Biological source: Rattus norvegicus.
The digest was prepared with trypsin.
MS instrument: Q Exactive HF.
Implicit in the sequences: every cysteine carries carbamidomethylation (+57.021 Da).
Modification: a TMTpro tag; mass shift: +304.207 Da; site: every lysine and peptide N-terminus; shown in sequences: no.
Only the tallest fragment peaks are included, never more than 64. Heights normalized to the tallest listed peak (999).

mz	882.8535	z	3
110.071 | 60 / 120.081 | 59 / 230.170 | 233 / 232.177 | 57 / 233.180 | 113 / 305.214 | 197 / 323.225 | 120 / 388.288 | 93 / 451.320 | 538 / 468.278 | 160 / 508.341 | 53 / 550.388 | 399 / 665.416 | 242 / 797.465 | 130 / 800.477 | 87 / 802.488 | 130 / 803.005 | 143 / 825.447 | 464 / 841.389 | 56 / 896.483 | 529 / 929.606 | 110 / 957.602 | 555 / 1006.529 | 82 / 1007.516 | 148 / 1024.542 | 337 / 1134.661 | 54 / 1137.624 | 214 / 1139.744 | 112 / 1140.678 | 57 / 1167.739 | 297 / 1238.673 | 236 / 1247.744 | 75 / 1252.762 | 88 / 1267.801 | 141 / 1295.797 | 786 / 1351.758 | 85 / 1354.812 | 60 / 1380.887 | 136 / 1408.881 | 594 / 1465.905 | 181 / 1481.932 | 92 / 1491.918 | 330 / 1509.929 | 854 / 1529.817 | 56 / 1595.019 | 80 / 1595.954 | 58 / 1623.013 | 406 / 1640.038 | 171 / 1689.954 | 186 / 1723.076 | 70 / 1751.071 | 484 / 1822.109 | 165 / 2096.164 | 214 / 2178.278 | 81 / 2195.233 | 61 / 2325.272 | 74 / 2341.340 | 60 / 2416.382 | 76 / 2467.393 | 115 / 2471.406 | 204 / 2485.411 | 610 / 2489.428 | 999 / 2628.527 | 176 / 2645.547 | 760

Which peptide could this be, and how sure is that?
1. YGKPLQLTLQACDVK (confident, 99%)

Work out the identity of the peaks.
305.214 = cleaved tag | 451.320 = y1 | 468.278 = b1 | 550.388 = y2 | 665.416 = y3 | 803.005 = b9-H2O++ | 825.447 = y4 | 896.483 = y5 | 929.606 = a3 | 957.602 = b3 | 1006.529 = y6-H2O | 1007.516 = y6-NH3 | 1024.542 = y6 | 1137.624 = y7 | 1139.744 = a5 | 1167.739 = b5 | 1238.673 = y8 | 1267.801 = a6 | 1295.797 = b6 | 1351.758 = y9 | 1380.887 = a7 | 1408.881 = b7 | 1481.932 = a8 | 1491.918 = b8-H2O | 1509.929 = b8 | 1595.019 = a9 | 1623.013 = b9 | 1689.954 = y12 | 1723.076 = a10 | 1751.071 = b10 | 1822.109 = b11

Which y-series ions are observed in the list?
y1, y2, y3, y4, y5, y6, y7, y8, y9 and y12.

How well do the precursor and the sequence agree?
The deviation from the calculated m/z of 882.8538 is -0.4 ppm.

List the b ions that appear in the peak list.
b1, b3, b5, b6, b7, b8, b9, b10 and b11.

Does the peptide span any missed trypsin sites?
No site was missed.